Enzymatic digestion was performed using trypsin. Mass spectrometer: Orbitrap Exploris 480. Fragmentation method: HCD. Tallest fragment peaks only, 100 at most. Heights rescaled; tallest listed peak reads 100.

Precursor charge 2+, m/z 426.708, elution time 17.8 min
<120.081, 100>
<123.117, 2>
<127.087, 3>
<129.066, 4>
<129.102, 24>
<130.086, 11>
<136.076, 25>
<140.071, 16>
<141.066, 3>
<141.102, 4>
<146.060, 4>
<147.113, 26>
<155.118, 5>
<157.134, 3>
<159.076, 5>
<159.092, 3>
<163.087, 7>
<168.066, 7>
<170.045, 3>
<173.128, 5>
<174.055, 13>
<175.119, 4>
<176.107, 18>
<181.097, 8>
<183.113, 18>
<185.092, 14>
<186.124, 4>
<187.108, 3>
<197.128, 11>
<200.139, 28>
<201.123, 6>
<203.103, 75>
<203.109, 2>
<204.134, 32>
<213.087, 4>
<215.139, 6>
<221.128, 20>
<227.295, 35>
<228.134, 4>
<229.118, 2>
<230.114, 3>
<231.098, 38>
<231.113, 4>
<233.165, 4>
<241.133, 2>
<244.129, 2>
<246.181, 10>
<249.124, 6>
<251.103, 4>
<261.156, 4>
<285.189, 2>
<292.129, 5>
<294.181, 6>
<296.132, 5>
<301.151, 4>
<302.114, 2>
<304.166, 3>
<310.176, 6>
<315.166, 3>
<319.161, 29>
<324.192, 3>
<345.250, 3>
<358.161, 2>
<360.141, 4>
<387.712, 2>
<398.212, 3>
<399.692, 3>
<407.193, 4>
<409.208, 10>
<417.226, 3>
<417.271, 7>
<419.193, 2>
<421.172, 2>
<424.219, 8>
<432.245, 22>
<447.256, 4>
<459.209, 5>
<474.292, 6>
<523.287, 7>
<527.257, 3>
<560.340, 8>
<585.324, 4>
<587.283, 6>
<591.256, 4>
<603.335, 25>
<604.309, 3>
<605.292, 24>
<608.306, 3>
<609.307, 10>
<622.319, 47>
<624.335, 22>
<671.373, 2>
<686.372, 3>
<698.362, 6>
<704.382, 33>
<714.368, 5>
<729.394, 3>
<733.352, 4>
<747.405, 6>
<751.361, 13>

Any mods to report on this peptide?
Yes, the peptide is modified: oxidation to kynurenine on W3.

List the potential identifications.
TEW(kyn)LDGK (90%)

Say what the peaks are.
203.103 = a2, 622.319 = y5, 231.098 = b2, 204.134 = y2, 319.161 = y3, 147.113 = y1, 129.102 = y1-H2O, 605.292 = y5-NH3, 432.245 = y4, 751.361 = y6, 130.086 = y1-NH3, 186.124 = y2-H2O, 213.087 = b2-H2O, 733.352 = y6-H2O, 301.151 = y3-H2O, 159.092 = imm. W, 187.108 = y2-NH3, 604.309 = y5-H2O, 421.172 = b3, 419.193 = int W(kyn)LD

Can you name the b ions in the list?
b2 and b3.